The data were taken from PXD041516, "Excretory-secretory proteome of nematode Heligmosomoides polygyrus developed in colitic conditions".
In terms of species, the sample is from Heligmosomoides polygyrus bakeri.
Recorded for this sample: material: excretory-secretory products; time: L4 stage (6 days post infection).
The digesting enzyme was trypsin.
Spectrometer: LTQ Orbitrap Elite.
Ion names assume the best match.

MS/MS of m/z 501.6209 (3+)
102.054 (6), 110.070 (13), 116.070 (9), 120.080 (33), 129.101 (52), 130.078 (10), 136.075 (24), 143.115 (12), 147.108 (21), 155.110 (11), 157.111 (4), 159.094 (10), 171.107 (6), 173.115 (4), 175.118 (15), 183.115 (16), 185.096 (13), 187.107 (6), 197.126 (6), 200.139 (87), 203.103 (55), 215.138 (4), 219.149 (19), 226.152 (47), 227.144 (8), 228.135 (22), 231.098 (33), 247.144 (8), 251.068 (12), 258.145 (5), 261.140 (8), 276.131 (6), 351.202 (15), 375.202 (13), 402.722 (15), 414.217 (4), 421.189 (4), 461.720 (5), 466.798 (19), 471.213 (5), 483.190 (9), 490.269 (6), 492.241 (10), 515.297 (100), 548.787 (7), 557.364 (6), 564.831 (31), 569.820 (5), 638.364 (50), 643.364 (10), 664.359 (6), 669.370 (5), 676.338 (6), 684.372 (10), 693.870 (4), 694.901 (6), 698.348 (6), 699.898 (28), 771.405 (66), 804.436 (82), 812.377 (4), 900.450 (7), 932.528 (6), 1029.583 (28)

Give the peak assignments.
y7	804.436
y7++	402.722
y8	932.528
y9	1029.583
y9++	515.297
y10++	564.831
y11++	638.364
y12++	694.901
b2	228.135
b3	375.202
y1-H2O	129.101
a2	200.139
internal FV-CO	219.149
internal FV	247.144
immonium F	120.080
immonium Y	136.075

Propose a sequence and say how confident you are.
NLFVPKPYRPGSK (prob. 0.99)

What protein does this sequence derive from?
Extensin-like (HPBE_LOCUS25472, A0A183GS03), residues 33 to 45.

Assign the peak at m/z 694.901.
The peak at m/z 694.901 is the ion y12++, which here means the last 12 residues (LFVPKPYRPGSK), charge 2+.

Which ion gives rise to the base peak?
Peak m/z 515.297 -> y9++: the last 9 residues (PKPYRPGSK), charge 2+.

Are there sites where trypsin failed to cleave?
No missed sites.